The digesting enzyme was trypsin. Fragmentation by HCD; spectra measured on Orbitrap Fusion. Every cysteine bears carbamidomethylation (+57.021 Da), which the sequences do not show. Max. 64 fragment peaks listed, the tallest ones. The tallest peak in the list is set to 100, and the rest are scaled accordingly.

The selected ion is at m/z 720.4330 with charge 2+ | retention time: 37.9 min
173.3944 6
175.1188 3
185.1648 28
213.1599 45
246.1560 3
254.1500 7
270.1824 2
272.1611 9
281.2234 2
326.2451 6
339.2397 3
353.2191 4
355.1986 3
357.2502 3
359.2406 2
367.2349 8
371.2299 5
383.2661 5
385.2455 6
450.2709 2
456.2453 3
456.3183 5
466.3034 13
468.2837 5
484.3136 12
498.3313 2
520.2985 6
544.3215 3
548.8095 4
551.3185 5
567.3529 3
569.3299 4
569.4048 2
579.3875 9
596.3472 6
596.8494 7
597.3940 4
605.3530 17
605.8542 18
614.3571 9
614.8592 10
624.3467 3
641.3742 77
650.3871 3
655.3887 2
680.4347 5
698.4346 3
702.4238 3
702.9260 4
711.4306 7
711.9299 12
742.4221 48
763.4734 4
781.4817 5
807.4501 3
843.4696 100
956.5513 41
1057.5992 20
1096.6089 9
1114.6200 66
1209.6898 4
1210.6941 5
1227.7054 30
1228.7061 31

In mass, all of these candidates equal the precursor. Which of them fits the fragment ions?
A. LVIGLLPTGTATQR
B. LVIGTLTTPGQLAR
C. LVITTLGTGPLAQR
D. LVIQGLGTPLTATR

B, LVIGTLTTPGQLAR. The b and y ion matches total 8 for A, 17 for B, 9 for C and 6 for D.

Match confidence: 0.99
Interpreted peaks: 843.47 y8, 641.37 y6, 1114.62 y11, 742.42 y7, 213.16 b2, 956.55 y9, 1228.71 y12+i, 1227.71 y12, 185.16 a2, 1057.60 y10, 605.85 y12-H2O²⁺+i, 605.35 y12-H2O²⁺, 466.30 b5-H2O, 484.31 b5, 614.86 y12²⁺+i, 579.39 b6-H2O, 614.36 y12²⁺, 1096.61 y11-H2O, 272.16 int(IGT), 254.15 int(IGT-H2O), 711.43 p-H2O²⁺, 520.30 y10-H2O²⁺, 326.25 b3, 385.25 int(IGTL), 680.43 b7-H2O, 781.48 b8-H2O, 1210.69 y12-H2O+i, 383.27 b4, 371.23 int(VIGT), 456.32 a5, 1209.69 y12-H2O, 597.39 b6, 548.81 y11-H2O²⁺, 175.12 y1, 246.16 y2, 544.32 y5, 624.35 y6-NH3, 569.40 a6, 359.24 y3, 270.18 int(VIG)